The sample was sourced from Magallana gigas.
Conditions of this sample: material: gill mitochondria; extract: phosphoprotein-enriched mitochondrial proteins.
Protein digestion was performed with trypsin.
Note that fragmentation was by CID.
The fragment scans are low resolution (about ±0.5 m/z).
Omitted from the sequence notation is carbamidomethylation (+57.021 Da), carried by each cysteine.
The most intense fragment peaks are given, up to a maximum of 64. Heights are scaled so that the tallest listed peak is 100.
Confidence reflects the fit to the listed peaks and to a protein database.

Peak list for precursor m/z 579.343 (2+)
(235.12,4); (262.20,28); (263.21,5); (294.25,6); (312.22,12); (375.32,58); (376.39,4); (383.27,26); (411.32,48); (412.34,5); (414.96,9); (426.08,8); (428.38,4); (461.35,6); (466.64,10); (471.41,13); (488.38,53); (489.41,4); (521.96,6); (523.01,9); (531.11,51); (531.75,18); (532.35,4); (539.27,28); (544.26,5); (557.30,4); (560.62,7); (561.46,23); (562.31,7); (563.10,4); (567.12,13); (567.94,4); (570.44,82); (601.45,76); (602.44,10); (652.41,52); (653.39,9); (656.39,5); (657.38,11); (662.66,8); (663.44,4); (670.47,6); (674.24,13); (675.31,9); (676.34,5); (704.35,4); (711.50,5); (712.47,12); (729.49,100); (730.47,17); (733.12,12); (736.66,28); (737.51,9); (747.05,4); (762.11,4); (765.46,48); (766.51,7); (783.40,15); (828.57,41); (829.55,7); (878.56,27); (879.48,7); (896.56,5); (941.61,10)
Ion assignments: y6 = 729.49; p-H2O^2 = 570.44; y5 = 601.45; y3 = 375.32; y4 = 488.38; b6-H2O = 652.41; b7-H2O = 765.46; b4-H2O = 411.32; y7 = 828.57; b5-H2O = 539.27; y2 = 262.20; b8-H2O = 878.56; y6 isotope = 730.47; b7 = 783.40; y8^2 or y4-NH3 = 471.41; y6-NH3 = 712.47; b3-H2O = 312.22; y5 isotope = 602.44; y8 = 941.61; y7^2 = 414.96; y7 isotope = 829.55; b6 = 670.47; y6-H2O = 711.50; b4-H2O isotope = 412.34; b8 = 896.56; b5 = 557.30; y3 isotope = 376.39; y4 isotope = 489.41
Candidates:
#1 ESIVQLLLDK 99%
Elemental formula: C52H92N12O17
Theoretical neutral mass: 1156.6703 Da
Explained intensity: 69%
Source protein: Ankyrin-1 (CGI_10012020, K1PQ35)
Protein's organism: Magallana gigas
Order taken from the database: E1-S2, D9-K10